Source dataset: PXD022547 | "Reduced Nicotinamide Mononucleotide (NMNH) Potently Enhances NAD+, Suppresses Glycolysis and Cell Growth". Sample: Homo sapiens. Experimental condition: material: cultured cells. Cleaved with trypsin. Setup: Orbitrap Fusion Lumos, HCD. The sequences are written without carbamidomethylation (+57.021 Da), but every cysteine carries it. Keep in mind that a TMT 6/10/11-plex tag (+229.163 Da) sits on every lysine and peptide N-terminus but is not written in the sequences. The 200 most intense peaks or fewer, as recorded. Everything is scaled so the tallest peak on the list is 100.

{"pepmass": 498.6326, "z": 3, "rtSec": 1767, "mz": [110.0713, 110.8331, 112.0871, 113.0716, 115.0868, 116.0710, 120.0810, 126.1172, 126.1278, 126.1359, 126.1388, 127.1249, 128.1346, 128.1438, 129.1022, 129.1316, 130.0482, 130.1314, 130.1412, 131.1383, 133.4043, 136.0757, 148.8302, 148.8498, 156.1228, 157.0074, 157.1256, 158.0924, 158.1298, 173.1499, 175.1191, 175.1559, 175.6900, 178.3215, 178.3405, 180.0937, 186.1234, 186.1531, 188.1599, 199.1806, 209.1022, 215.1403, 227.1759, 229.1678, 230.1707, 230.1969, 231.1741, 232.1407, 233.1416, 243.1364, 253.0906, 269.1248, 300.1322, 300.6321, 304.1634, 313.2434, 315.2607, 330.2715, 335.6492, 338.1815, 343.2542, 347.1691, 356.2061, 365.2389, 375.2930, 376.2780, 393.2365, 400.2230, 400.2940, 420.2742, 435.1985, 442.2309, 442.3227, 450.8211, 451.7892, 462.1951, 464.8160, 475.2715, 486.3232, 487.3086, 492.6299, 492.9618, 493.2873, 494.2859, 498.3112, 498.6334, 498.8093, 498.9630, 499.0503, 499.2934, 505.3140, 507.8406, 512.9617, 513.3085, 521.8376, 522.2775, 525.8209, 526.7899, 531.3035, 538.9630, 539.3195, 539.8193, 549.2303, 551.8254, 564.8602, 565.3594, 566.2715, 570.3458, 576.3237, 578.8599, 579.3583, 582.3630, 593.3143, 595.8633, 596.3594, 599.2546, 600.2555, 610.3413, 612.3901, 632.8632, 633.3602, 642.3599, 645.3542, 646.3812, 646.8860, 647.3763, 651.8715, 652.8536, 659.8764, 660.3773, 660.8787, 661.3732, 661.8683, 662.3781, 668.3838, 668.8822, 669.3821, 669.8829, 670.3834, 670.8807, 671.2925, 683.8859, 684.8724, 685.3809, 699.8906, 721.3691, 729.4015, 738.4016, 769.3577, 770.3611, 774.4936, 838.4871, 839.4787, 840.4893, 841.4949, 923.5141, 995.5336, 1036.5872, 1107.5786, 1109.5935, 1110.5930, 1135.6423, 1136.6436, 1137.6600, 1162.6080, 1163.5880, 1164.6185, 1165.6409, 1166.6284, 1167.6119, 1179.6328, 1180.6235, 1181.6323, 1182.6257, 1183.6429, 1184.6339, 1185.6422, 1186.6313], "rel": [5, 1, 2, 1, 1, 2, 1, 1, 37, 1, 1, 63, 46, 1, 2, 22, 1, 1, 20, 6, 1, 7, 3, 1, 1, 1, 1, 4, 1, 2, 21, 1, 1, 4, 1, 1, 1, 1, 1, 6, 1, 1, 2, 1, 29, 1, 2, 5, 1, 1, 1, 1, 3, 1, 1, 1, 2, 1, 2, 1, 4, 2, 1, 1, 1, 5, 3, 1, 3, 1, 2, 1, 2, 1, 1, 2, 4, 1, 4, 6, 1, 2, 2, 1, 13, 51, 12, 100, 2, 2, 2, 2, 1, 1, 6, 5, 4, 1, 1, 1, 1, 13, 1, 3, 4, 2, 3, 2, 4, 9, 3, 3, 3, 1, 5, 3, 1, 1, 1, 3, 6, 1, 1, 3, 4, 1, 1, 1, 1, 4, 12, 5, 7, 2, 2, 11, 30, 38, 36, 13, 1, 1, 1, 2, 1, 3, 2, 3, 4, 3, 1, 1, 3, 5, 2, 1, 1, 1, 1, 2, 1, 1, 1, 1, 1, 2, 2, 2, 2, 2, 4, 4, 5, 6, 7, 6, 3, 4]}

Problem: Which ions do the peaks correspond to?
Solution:
ion	m/z
imm. R-17	112.0871
reporter	126.1172
reporter	126.1278
reporter	126.1359
reporter	127.1249
reporter	128.1346
reporter	129.1316
reporter	130.1314
reporter	130.1412
reporter	131.1383
imm. Y	136.0757
y1-17	158.0924
y1	175.1191
whole tag	230.1707
whole tag iso1	231.1741
a1	315.2607
y2	338.1815
b1	343.2542
b3^2	400.2940
y3-17	435.1985
b2	442.3227
b4^2	464.8160
precursor-18^3	492.6299
precursor-17^3	492.9618
precursor^3	498.6334
b5^2	521.8376
y6^2	526.7899
y4	566.2715
b6-17^2	570.3458
y7^2	576.3237
b6^2	578.8599
b6^2 iso1	579.3583
b7-17^2	651.8715

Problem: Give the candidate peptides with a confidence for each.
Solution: LVKENNYR
Estimated confidence: confident